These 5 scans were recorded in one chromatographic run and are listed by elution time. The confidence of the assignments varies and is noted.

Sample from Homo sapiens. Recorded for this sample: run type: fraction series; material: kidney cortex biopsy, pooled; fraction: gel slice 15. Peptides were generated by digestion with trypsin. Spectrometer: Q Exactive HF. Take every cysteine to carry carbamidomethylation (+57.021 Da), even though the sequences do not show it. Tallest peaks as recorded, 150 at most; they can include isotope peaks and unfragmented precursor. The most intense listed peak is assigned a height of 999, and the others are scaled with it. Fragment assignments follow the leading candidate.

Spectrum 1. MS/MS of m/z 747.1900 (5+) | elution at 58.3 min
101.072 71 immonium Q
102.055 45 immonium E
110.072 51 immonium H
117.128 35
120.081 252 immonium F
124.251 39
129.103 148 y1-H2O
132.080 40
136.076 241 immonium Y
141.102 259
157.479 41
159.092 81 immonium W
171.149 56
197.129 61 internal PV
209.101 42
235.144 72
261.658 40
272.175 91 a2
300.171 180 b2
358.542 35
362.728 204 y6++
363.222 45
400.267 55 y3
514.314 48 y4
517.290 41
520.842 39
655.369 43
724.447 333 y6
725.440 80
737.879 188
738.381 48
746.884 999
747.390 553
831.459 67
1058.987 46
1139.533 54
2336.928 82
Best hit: IWQYVYSKDQLQTFSEEHPVLLTEAPLNPRK as its M+2 isotope
Estimated probability: 35%
Next best: IWQYVYSKDQLQ[+0.9840]TFSEEHPVLLTEAPLNPRK as its M+1 isotope, probability 5%; IWQ[+0.9840]YVYSKDQLQTFSEEHPVLLTEAPLNPRK as its M+1 isotope, probability 5%; IWQYVYSKDQ[+0.9840]LQTFSEEHPVLLTEAPLNPRK as its M+1 isotope, probability 5%

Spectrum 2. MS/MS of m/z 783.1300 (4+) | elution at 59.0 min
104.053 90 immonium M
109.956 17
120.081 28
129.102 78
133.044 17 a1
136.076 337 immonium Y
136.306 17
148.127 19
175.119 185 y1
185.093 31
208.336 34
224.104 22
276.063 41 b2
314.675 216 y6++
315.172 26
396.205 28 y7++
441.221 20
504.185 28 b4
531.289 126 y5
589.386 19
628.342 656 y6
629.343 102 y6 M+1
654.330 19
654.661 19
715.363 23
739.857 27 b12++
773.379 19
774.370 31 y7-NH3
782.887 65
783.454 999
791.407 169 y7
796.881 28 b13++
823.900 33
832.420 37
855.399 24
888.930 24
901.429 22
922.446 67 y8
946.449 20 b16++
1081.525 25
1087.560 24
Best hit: CDIDIRKDLYAN[+0.9840]NVLSGGTTMYPGIADR
Estimated probability: 60%
Next best: CDIDIRKDLYANN[+0.9840]VLSGGTTMYPGIADR, probability 15%

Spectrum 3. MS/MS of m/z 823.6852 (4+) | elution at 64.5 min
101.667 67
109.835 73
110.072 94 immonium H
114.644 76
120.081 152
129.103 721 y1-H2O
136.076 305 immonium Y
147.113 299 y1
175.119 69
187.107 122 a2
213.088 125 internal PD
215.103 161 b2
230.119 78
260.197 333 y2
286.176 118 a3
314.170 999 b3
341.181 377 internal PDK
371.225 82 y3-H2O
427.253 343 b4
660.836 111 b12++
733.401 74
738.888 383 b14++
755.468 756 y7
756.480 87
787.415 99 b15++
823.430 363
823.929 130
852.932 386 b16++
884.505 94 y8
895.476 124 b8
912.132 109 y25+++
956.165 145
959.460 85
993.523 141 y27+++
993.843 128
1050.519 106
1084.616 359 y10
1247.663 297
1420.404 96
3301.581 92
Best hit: [+27.9949]-SVVLMSHLGRPDGVPMPDKYSLEPVAVELK
Estimated probability: 20%
Next best: S[+27.9949]VVLMSHLGRPDGVPMPDKYSLEPVAVELK, probability 15%

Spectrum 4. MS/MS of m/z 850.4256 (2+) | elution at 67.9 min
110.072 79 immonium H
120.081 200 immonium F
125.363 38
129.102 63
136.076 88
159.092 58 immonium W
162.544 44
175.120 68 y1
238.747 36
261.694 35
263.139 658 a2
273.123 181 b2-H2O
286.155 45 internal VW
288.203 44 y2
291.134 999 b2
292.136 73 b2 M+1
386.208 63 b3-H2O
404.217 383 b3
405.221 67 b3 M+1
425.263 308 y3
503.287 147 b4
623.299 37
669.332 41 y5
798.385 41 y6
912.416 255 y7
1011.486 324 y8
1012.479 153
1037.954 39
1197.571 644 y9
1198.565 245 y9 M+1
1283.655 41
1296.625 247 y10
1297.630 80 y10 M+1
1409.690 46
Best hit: [+42.0106]-TFLVWVNEEDHLR
Estimated probability: 90%
Next best: none
Formula: C78H114N20O23; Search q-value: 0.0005; Protein match: Creatine kinase B-type (CKB, P12277)

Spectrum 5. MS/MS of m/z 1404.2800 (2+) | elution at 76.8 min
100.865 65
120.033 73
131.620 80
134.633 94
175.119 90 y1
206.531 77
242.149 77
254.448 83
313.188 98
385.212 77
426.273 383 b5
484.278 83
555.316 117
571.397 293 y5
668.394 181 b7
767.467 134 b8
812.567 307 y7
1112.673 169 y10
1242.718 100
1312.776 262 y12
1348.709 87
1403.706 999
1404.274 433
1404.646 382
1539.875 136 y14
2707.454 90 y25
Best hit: VAIAALEVLEEENLAENADKLGIILR as its M+1 isotope
Estimated probability: 85%
Next best: none
Formula: C124H212N32O41; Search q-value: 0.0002; Protein match: Ornithine aminotransferase, mitochondrial (OAT, P04181)